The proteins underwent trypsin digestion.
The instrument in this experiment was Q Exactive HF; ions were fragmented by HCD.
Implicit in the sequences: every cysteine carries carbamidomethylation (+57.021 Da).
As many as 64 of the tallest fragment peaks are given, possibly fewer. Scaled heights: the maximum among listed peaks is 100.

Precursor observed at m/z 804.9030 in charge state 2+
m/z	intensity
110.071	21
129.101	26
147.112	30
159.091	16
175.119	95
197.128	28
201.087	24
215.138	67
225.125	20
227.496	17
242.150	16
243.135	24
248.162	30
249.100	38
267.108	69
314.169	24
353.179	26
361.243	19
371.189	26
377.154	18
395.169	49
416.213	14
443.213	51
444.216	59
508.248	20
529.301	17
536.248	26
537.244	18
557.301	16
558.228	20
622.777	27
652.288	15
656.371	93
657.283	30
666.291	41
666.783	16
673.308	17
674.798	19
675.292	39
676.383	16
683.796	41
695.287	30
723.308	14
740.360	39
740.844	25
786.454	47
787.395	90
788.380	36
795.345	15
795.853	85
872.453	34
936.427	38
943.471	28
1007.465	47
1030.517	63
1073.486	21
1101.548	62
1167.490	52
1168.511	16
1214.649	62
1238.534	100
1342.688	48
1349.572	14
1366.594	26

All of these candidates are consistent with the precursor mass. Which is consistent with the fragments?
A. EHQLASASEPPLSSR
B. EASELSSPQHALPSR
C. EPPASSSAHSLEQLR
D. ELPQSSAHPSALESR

The answer is A.

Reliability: firm, 99%
Ion assignments:
y(1): 175.12
y(6): 656.37
y(8): 872.45
y(9): 943.47
y(10): 1030.52
y(11): 1101.55
y(12): 1214.65
y(13): 1342.69
b(2): 267.11
b(3): 395.17
b(4): 508.25
b(2)-H2O: 249.10
b(3)-H2O: 377.15
imm H: 110.07